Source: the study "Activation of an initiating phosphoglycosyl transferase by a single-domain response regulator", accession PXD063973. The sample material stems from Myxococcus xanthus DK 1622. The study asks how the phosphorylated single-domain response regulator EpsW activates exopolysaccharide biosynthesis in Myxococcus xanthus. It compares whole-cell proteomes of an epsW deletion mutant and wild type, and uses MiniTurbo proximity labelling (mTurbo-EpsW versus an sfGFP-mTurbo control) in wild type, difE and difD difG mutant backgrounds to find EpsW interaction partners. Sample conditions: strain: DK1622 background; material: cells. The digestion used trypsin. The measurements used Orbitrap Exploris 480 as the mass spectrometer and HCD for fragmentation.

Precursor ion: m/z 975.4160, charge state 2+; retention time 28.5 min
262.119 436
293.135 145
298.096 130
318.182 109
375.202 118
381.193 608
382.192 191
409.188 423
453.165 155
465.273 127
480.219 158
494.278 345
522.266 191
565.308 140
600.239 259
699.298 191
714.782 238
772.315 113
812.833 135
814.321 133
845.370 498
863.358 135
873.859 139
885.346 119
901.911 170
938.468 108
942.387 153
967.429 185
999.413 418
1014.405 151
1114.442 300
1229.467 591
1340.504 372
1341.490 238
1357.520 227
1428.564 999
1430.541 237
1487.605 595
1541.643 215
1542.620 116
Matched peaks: b3 262.119; y2 293.135; internal-C[Carbamidomethyl]H 298.096; internal-GFI 318.182; a4 381.193; b4 409.188; y3 453.165; a5 494.278; b5 522.266; y4 600.239; y5 699.298; y13++ 714.782; y6 814.321; y8 942.387; y9 999.413; y10 1114.442; y11 1229.467; y12-NH3 1340.504; y12 1357.520; y13 1428.564; y14 1541.643
Top hit: GFGFIAQDDGGADVFC[Carbamidomethyl]HH
Estimated confidence: high
Other contenders: none in contention
Modified residues: carbamidomethylation on C16; Matched intensity: 64%; Species: Myxococcus xanthus; Neutral mass: 1948.817 Da; Residues whose order the peaks leave open: G1-G3, G11-A12